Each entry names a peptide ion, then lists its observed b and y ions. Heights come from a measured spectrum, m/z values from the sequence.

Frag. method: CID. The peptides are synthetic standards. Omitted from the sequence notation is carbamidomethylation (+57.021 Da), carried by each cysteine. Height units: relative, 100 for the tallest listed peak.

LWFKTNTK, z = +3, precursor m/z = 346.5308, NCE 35
1) (296.177, 1) "y5++"
2) (300.171, 20) "b2"
3) (369.711, 100) "y6++"
4) (463.251, 36) "y4"

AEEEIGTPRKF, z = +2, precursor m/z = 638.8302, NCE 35
1) (201.087, 8) "b2"
2) (294.181, 2) "y2"
3) (330.130, 8) "b3"
4) (409.748, 4) "y7++"
5) (450.282, 2) "y3"
6) (459.172, 24) "b4"
7) (474.269, 6) "y8++"
8) (538.790, 40) "y9++"
9) (547.335, 51) "y4"
10) (556.291, 5) "b10++"
11) (572.256, 9) "b5"
12) (603.312, 6) "y10++"
13) (648.383, 12) "y5"
14) (705.404, 100) "y6"
15) (730.325, 5) "b7"
16) (818.488, 33) "y7"
17) (947.531, 9) "y8"
18) (983.479, 3) "b9"
19) (1076.573, 5) "y9"

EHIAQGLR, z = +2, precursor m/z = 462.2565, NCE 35
1) (175.119, 8) "y1"
2) (237.145, 1) "y4++"
3) (267.109, 33) "b2"
4) (288.203, 3) "y2"
5) (345.224, 41) "y3"
6) (380.193, 30) "b3"
7) (397.735, 21) "y7++"
8) (451.230, 4) "b4"
9) (473.283, 30) "y4"
10) (544.320, 100) "y5"
11) (579.289, 4) "b5"
12) (657.404, 84) "y6"
13) (749.394, 2) "b7"

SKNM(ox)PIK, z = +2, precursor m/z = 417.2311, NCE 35
1) (147.113, 16) "y1"
2) (216.134, 28) "b2"
3) (330.177, 12) "b3"
4) (357.250, 20) "y3"
5) (373.715, 20) "y6++"
6) (477.213, 8) "b4"
7) (504.285, 12) "y4"
8) (618.328, 100) "y5"
9) (687.349, 32) "b6"

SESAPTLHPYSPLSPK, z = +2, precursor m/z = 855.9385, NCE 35
1) (244.166, 2) "y2"
2) (304.114, 2) "b3"
3) (331.198, 4) "y3"
4) (513.274, 2) "y9++"
5) (541.334, 11) "y5"
6) (542.259, 4) "b10++"
7) (628.366, 9) "y6"
8) (634.301, 2) "b12++"
9) (668.867, 35) "y12++"
10) (686.336, 4) "b7"
11) (704.385, 10) "y13++"
12) (734.359, 1) "b14++"
13) (747.901, 28) "y14++"
14) (782.886, 2) "b15++"
15) (791.430, 6) "y7"
16) (812.422, 2) "y15++"
17) (823.394, 47) "b8"
18) (888.483, 100) "y8"
19) (1025.542, 42) "y9"
20) (1083.510, 5) "b10"
21) (1138.625, 6) "y10"
22) (1170.543, 8) "b11"
23) (1239.673, 4) "y11"
24) (1336.726, 20) "y12"
25) (1380.679, 5) "b13"
26) (1467.711, 13) "b14"